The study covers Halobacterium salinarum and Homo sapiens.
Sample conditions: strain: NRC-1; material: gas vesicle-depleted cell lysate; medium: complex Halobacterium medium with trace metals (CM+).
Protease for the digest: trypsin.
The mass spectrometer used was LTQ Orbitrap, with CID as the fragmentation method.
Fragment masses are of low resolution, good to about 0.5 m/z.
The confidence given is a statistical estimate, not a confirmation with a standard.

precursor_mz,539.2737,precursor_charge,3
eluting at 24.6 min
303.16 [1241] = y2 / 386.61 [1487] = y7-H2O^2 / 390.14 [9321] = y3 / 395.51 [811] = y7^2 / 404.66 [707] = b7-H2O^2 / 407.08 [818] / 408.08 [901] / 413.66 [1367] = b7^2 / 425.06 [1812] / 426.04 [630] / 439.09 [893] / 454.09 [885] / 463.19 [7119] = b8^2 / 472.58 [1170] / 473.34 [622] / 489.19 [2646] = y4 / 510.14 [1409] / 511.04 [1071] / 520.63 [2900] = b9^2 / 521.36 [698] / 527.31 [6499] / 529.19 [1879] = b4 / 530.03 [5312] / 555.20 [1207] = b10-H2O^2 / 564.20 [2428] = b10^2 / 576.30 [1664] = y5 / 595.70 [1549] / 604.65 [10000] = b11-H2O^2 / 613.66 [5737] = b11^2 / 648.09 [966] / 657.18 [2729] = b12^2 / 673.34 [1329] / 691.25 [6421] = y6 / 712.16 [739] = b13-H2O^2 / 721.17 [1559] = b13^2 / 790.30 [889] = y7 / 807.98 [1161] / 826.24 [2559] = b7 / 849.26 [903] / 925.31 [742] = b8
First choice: EHYVPSLVDSVSQR
Chance of being right: 99%
Not ruled out: none found
Precursor mass error: -0.6 ppm; Share of listed intensity explained: 70%; Cleavages seen: 8 of 13; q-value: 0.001; Protein: Probable glycine dehydrogenase (decarboxylating) subunit 1 (gcvPA, Q9HPJ9); Position in protein: 76-89; Organism: Halobacterium salinarum; Measured neutral mass: 1614.799 Da; Peptide ends: one end was not made by the enzyme; Stretches of unproven order: E1-V4, P5-L7